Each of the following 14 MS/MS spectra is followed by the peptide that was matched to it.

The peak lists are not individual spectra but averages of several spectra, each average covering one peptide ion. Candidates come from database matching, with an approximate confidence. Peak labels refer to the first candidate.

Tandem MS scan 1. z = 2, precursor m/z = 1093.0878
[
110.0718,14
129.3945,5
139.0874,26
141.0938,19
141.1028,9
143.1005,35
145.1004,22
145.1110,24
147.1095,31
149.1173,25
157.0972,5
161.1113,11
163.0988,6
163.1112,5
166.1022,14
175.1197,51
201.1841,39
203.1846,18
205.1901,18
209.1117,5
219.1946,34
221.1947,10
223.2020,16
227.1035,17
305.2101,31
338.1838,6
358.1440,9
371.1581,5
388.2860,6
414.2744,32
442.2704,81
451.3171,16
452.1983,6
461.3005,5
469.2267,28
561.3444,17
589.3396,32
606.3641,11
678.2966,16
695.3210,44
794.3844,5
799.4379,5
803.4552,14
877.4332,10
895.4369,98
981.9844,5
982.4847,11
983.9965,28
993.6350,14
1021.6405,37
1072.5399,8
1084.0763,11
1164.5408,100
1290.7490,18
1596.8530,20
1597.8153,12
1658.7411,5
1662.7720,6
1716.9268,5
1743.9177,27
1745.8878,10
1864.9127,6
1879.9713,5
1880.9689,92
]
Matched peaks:
1164.54,y10
895.44,y7
442.27,b1
175.12,y1
695.32,y5
1021.64,b3
414.27,a1
589.34,b2
305.21,whole tag
469.23,y3
1743.92,y12
1596.85,y11
1290.75,b6
227.10,int PE
561.34,a2
678.30,y5-17
110.07,imm H
993.64,a3
1084.08,precursor-18^2+
877.43,y7-18
358.14,int PEM
452.20,y3-17
338.18,y2
371.16,int PGDT
1716.93,b10
794.38,y6
Sequences that fit:
1) [+304.2054]-HFK[+304.2054]PGDTVPEMYR (secure)

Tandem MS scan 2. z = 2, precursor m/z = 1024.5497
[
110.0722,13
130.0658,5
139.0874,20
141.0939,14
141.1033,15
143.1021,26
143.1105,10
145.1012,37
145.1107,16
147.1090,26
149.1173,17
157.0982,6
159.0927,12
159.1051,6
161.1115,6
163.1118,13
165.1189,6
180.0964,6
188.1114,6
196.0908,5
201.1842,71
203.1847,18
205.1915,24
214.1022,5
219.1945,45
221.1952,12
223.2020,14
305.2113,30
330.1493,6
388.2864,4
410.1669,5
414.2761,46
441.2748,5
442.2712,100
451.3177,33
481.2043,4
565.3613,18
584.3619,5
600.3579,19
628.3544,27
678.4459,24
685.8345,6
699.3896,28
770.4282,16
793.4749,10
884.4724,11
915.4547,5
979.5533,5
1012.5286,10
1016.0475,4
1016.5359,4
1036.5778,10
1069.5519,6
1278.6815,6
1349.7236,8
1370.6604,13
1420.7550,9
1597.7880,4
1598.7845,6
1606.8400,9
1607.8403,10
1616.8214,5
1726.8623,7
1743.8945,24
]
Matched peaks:
442.27,b1
414.28,a1
451.32,y1
305.21,whole tag
699.39,b3
628.35,b2
678.45,y3
600.36,a2
565.36,y2
770.43,b4
110.07,imm H
1370.66,b9
159.09,imm W
884.47,b5
1036.58,y6
793.47,y4
1012.53,b6
1607.84,y11 iso1
1420.76,y10
1606.84,y11
1349.72,y9
1069.55,b7
685.83,b9^2+
1598.78,b11 iso1
1278.68,y8
979.55,y5
1016.05,precursor-17^2+
1016.54,precursor-17^2+ iso1
1597.79,b11
Sequences that fit:
1) [+304.2054]-HWAANQGWDLNK[+304.2054] (secure)

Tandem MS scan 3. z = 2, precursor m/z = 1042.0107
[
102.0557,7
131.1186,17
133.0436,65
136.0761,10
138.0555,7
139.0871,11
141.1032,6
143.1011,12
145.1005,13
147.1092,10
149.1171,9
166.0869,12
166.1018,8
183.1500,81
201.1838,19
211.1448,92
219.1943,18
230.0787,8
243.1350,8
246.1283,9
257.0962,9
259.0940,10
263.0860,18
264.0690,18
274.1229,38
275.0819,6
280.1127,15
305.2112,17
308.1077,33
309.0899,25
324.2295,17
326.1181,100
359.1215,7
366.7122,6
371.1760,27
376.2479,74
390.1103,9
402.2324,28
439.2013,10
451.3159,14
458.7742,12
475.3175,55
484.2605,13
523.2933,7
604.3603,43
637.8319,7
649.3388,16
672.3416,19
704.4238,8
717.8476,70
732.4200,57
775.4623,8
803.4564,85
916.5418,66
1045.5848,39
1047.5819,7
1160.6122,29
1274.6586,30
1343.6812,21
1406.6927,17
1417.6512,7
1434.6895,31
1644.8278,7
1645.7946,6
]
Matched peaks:
326.12,y2
211.14,int PL
803.46,b5
183.15,int PL-28
376.25,b1
916.54,b6
133.04,imm C(cam)
732.42,b4
475.32,b2
604.36,b3
1045.58,b7
274.12,int IC[+57.0215]
308.11,y2-18
1434.69,b10
1274.66,b9
1160.61,b8
371.18,int C[+57.0215]PL
305.21,whole tag
324.23,int PLI
1406.69,a10
649.34,y5
484.26,int C[+57.0215]PLI
166.09,y1
439.20,y3
246.13,int IC[+57.0215]-28
390.11,int DNC[+57.0215]
243.14,int LE
775.46,a5
230.08,int DN
704.42,a4
1644.83,b12
1417.65,b10-17
102.06,imm E
359.12,int EDN
275.08,int NC[+57.0215]
Sequences that fit:
1) [+304.2054]-AVEQALEDNC[+57.0215]PLIC[+57.0215]F (secure)

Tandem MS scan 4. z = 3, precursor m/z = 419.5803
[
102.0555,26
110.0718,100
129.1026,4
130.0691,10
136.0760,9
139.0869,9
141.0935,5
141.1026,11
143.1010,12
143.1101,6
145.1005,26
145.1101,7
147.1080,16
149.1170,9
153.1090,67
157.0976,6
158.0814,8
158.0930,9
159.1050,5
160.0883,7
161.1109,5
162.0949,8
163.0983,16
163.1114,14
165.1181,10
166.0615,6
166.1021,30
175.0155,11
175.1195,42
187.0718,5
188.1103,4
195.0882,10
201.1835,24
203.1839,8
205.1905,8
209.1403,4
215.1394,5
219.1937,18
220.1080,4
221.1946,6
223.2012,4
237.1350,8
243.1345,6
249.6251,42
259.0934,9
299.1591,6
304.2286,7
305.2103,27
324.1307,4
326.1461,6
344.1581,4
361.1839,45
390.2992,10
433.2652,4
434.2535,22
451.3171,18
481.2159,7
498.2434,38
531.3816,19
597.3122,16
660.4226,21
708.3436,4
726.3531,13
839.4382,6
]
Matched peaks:
110.07,imm H
361.18,y3
175.12,y1
249.63,y4^2+
498.24,y4
305.21,whole tag
102.06,imm E
660.42,b3
531.38,b2
597.31,y5
726.35,y6
390.30,a1
195.09,int HG
158.09,y1-17
237.14,int VH
481.22,y4-17
299.16,y5^2+
243.13,int LE
839.44,y7
187.07,int GE
215.14,int LE-28
344.16,y3-17
324.13,int HGE
708.34,y6-18
209.14,int VH-28
Sequences that fit:
1) [+304.2054]-ILEVHGER (secure)

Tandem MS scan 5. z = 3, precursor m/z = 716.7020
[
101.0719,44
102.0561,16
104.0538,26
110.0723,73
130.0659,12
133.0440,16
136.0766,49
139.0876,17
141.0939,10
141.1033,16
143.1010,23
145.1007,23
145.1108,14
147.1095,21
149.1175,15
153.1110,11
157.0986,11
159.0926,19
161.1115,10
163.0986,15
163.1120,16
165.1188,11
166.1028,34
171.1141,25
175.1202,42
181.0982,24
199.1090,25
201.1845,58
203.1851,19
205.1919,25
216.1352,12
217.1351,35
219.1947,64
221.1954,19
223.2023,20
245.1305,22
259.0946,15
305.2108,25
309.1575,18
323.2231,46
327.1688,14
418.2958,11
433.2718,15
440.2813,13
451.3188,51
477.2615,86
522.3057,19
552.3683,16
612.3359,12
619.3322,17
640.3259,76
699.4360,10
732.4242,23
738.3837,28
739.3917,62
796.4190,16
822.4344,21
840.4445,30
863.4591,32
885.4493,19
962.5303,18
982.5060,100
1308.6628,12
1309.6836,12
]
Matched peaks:
982.51,y8
477.26,b2
640.33,b3
739.39,b4
136.08,imm Y
101.07,imm Q
175.12,y1
840.44,b5
738.38,y6
305.21,whole tag
822.43,b5-18
885.45,y7
522.31,y4
309.16,int PTQ-18
102.06,imm E
327.17,int PTQ
1308.66,y11
612.34,a3
1309.68,y11 iso1
Sequences that fit:
1) [+304.2054]-GDYVTPTQPFSELSFR (secure)

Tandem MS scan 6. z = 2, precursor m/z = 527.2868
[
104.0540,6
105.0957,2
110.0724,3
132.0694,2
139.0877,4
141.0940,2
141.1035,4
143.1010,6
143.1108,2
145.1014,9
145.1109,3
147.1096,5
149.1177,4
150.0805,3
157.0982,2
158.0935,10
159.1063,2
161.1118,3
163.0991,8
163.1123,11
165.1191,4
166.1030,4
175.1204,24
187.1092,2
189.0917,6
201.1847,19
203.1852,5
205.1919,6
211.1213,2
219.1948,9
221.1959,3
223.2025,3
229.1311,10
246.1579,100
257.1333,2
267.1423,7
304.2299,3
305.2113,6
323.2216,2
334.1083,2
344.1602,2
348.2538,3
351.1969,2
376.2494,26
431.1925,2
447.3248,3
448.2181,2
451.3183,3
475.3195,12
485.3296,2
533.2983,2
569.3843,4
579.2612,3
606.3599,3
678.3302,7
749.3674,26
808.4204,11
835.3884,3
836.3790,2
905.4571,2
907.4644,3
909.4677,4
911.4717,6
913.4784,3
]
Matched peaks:
246.16,y2
376.25,b1
175.12,y1
475.32,b2
808.42,b5
158.09,y1-17
229.13,y2-17
678.33,y6
104.05,imm M
305.21,whole tag
579.26,y5
606.36,b3
447.32,a2
348.25,a1
344.16,y3-17
448.22,y4
334.11,int MSD
431.19,y4-17
Sequences that fit:
1) [+304.2054]-AVMSDAR (secure)

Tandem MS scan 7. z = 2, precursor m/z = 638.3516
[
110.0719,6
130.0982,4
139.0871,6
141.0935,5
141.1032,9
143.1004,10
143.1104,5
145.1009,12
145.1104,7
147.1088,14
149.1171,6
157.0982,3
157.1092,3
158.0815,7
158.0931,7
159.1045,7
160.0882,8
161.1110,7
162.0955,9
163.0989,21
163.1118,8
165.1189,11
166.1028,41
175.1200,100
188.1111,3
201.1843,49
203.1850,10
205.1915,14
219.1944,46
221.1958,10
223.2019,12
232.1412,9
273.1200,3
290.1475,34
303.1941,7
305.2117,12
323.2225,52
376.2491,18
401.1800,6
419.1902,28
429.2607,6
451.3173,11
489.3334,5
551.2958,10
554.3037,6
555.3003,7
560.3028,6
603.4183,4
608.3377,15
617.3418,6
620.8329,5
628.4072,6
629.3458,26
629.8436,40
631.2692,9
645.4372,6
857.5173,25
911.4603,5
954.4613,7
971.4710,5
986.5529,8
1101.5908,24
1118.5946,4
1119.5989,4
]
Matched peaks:
175.12,y1
629.84,precursor-17^2+
290.15,y2
419.19,y3
629.35,precursor-18^2+
857.52,b5
1101.59,b7
376.25,b1
305.21,whole tag
551.30,b7^2+
631.27,y5
986.55,b6
158.09,y1-17
645.44,b3
628.41,b3-17
429.26,b5^2+
401.18,y3-18
489.33,b2
273.12,y2-17
157.11,y1-18
Sequences that fit:
1) [+304.2054]-ALRPDEDR (secure)

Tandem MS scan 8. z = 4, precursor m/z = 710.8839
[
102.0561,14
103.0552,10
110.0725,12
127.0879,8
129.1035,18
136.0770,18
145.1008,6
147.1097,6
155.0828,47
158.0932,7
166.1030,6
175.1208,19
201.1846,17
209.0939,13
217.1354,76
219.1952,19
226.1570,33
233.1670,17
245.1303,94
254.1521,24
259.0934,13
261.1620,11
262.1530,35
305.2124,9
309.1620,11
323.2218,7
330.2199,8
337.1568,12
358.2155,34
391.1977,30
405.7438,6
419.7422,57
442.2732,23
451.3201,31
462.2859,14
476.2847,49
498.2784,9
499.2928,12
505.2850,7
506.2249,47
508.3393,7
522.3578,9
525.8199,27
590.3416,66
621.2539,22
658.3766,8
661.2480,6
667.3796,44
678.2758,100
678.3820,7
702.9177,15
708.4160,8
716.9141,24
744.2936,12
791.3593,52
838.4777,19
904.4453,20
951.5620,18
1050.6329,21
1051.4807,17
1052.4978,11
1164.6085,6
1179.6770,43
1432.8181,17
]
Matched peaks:
678.28,y6
245.13,int PF
217.14,int PF-28
590.34,b8^2+
419.74,b5^2+
791.36,y7
476.28,b6^2+
155.08,int GP
506.22,y4
667.38,b10^2+
1179.68,b8
262.15,y2
358.22,int PFL
391.20,y3
525.82,b7^2+
716.91,b11^2+
254.15,int PGV
442.27,b1
621.25,y5
1050.63,b7
904.45,y8
175.12,y1
838.48,b5
951.56,b6
233.17,int FL-28
1432.82,b11
102.06,imm E
499.29,b2
110.07,imm H
261.16,int FL
305.21,whole tag
498.28,int PGVPF
127.09,int GP-28
658.38,b10-18^2+
158.09,y1-17
505.29,int PFLF
1164.61,y10
661.25,y6-17
Sequences that fit:
1) [+304.2054]-HGPLEIVEPGVPFLFLLGN[+0.9840]DESR (secure)

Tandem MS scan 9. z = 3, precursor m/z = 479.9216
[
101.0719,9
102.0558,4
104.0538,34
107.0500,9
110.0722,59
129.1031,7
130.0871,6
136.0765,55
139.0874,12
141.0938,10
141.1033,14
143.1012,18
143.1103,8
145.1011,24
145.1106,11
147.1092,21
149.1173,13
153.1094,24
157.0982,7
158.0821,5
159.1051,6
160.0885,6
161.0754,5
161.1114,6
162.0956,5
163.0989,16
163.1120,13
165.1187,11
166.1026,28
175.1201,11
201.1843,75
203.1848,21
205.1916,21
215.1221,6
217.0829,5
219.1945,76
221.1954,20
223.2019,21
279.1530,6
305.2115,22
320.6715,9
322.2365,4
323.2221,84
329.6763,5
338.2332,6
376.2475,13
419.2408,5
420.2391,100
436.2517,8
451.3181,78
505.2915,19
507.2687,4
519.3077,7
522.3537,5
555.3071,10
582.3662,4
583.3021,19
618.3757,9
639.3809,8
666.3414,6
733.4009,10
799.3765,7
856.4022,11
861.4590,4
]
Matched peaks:
420.24,b1
451.32,y1
136.08,imm Y
104.05,imm M
305.21,whole tag
583.30,b2
856.40,b5
555.31,a2
639.38,y3
799.38,b4
666.34,b3-18
Sequences that fit:
1) [+304.2054]-DYTDGMK[+304.2054] (secure)

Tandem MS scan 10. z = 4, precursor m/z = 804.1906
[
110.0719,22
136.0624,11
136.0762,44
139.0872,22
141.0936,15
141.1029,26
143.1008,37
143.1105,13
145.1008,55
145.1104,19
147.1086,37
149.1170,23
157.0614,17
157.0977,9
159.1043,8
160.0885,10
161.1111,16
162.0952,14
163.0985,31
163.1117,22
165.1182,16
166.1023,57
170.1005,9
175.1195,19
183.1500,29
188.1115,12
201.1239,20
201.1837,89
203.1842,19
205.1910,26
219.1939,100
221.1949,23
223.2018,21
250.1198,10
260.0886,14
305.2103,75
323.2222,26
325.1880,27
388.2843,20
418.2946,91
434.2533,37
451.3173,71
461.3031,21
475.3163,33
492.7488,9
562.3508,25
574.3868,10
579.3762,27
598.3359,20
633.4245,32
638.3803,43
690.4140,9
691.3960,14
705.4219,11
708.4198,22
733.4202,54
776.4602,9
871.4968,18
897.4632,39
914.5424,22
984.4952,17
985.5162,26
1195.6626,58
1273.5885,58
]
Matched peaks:
418.29,b1
305.21,whole tag
451.32,y1
1195.66,y7
1273.59,b10
136.08,imm Y
638.38,b3
897.46,b6
475.32,b2
633.42,int SLK[+304.2054]
579.38,y2
325.19,int PLN
985.52,y5
562.35,y2-17
708.42,y3
914.54,y10^2+
598.34,y7^2+
984.50,b7
260.09,int SGD
691.40,y3-17
690.41,y3-18
Sequences that fit:
1) [+304.2054]-IGYSGDSSSDISLK[+304.2054]PLNYEQK[+304.2054] (secure)

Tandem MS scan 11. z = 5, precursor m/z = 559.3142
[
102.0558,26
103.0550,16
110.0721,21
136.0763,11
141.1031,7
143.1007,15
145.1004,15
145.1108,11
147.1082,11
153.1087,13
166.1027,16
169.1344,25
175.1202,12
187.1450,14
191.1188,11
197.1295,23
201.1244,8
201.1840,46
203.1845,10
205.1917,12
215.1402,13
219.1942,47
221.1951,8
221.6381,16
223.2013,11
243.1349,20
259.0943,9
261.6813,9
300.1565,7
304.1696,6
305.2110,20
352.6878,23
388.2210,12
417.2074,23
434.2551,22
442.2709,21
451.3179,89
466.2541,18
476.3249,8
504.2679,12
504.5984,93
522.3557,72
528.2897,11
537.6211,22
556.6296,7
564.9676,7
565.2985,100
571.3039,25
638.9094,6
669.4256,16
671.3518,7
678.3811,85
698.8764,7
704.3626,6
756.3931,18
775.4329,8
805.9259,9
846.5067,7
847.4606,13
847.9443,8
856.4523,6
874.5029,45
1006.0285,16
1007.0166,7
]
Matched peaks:
504.60,b7^3+
451.32,y1
522.36,y2
102.06,imm E
571.30,b9^3+
417.21,b4^2+
352.69,b3^2+
197.13,int TI-18
537.62,b8^3+
110.07,imm H
442.27,b1
305.21,whole tag
756.39,b7^2+
466.25,b6^3+
221.64,b1^2+
669.43,y3
1006.03,b12^2+
187.15,int TI-28
215.14,int TI
261.68,y2^2+
805.93,b8^2+
847.94,b9-17^2+
201.12,int VT
300.16,int IAD
698.88,b6^2+
856.45,b9^2+
704.36,b3
Sequences that fit:
1) [+304.2054]-HFDEMK[+304.2054]DVTIADLFAK[+304.2054] (secure)

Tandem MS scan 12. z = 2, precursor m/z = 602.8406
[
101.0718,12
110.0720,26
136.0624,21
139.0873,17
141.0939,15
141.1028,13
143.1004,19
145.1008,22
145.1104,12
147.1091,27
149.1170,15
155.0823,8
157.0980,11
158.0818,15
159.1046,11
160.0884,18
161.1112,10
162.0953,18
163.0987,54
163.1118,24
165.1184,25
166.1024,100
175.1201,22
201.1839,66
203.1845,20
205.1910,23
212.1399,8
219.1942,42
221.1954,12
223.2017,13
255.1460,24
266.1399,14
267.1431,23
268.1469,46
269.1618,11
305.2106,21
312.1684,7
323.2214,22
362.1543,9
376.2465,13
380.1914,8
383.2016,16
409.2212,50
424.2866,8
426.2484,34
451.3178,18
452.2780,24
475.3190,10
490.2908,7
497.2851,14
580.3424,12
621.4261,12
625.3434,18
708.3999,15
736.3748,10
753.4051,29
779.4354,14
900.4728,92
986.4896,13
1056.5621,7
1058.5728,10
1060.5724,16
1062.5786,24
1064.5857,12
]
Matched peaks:
409.22,y4-17
426.25,y4
753.41,y7
452.28,b1
255.15,y2-17
175.12,y1
305.21,whole tag
625.34,y6
708.40,b3
497.29,y5
779.44,b4
101.07,imm Q
580.34,b2
736.37,y7-17
424.29,a1
312.17,y3-17
Sequences that fit:
1) [+304.2054]-FQQAPGPR (secure)

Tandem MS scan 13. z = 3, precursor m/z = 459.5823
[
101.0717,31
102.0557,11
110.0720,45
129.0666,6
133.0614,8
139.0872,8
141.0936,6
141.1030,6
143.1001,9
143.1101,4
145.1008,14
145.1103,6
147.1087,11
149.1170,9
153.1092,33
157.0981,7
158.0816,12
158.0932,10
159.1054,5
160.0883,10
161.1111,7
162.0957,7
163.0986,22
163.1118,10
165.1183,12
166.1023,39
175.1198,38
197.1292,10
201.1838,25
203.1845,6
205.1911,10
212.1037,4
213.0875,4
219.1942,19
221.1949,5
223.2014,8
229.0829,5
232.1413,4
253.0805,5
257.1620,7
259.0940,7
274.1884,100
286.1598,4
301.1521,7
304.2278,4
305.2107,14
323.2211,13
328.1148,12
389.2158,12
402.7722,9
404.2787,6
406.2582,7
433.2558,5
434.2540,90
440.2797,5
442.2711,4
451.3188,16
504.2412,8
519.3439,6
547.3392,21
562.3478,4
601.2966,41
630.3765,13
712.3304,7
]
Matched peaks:
274.19,y2
434.25,b1
601.30,y5
175.12,y1
101.07,imm Q
547.34,b2
305.21,whole tag
630.38,b3-18
389.22,y3
328.11,int PDD
102.06,imm E
158.09,y1-17
504.24,y4
406.26,a1
257.16,y2-17
301.15,y5^2+
712.33,y6-17
519.34,a2
213.09,int PD
Sequences that fit:
1) [+304.2054]-ELTQPDDVR (secure)

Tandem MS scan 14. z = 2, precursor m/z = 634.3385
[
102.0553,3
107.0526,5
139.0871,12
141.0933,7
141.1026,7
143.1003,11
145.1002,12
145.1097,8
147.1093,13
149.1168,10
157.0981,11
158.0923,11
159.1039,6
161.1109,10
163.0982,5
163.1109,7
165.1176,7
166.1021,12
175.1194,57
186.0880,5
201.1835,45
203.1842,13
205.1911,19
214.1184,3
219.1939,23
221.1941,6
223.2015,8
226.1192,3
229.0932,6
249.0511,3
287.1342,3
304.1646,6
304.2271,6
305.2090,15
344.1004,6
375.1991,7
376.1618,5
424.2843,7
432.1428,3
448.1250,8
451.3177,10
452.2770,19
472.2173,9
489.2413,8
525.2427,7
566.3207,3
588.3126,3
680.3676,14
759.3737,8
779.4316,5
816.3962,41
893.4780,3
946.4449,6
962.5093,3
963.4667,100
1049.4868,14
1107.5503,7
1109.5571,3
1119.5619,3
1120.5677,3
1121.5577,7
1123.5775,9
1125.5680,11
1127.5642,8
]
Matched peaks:
175.12,y1
816.40,y8
452.28,b1
305.21,whole tag
680.37,b4
158.09,y1-17
472.22,y4-17
489.24,y4
759.37,y7
375.20,y3
424.28,a1
229.09,int GGN
304.16,y2
779.43,b5
102.06,imm E
893.48,b6
287.13,y2-17
566.32,b3
588.31,y5
Sequences that fit:
1) [+304.2054]-FGGNVNAER (secure)

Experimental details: organism=Escherichia coli. Fragmentation was done with HCD.